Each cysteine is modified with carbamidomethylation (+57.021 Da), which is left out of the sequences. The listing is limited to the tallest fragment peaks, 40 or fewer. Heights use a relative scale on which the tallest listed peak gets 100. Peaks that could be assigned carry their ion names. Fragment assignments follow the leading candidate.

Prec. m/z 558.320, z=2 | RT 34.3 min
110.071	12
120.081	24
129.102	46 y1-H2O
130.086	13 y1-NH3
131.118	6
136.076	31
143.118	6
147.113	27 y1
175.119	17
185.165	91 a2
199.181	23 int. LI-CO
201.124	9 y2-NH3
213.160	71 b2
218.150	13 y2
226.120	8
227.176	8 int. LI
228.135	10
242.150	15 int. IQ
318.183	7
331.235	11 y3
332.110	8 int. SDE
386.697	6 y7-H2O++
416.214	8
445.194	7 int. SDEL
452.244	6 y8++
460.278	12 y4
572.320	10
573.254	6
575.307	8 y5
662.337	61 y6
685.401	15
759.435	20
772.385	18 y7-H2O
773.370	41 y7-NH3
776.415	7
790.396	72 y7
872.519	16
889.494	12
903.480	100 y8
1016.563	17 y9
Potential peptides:
1. VLIQSDELAK (0.99)
PTMs: none
Calculated monoisotopic mass: 1114.6234 Da
Matched intensity: 76%
Bond coverage: 9 of 9
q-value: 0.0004
Residues whose order the peaks leave open: none

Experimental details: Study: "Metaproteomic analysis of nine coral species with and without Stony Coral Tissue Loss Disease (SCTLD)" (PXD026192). Experimental condition: organism: Meandrina meandrites; material: coral nubbin (tissue with skeleton). Digest: trypsin. The instrument in this experiment was Orbitrap Fusion Lumos.